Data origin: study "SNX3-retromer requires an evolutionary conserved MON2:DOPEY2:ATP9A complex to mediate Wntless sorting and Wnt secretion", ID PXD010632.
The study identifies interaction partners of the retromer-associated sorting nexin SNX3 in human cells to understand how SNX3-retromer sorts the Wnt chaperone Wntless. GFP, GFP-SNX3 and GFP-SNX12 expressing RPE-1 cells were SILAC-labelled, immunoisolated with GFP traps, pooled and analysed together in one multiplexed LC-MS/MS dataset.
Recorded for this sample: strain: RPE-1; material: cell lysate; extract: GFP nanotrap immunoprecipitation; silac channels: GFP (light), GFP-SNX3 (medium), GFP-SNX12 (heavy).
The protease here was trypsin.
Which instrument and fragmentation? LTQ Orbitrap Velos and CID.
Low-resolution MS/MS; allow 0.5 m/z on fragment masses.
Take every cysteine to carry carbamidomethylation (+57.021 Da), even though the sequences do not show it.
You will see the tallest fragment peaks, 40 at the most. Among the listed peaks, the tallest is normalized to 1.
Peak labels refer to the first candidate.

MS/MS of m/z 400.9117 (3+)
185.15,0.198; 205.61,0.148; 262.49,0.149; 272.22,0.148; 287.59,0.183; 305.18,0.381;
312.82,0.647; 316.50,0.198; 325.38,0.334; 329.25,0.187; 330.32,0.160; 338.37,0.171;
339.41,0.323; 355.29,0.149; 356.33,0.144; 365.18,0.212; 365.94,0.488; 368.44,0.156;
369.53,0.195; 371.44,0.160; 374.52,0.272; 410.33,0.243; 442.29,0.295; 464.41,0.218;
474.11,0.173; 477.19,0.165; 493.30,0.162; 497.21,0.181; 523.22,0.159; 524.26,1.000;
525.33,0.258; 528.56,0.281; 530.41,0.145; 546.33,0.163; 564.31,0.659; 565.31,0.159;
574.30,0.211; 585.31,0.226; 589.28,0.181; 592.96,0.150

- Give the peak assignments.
  524.26 -> y5, 564.31 -> b5, 339.41 -> b6²⁺, 525.33 -> y5 M+1, 410.33 -> y4, 185.15 -> y1, 546.33 -> b5-H2O, 565.31 -> b5 M+1

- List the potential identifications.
  K(+8)LVNTINPGAR(+10)
Estimated confidence: firm, 98%